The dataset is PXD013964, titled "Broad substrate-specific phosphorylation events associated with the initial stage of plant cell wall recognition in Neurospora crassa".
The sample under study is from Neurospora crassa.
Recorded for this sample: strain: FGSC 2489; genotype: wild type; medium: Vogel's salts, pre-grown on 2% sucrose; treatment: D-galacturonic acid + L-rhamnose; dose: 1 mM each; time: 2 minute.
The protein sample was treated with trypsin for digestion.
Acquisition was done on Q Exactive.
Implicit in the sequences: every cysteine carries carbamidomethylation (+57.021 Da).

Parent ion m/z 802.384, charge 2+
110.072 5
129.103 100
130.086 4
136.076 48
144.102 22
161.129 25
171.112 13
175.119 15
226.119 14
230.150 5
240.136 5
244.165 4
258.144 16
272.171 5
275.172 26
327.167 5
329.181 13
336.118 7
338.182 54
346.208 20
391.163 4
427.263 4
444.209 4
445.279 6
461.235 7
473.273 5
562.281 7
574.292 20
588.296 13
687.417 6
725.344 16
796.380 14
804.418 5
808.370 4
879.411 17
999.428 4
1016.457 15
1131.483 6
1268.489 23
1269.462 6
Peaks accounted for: none
Best match: no confident match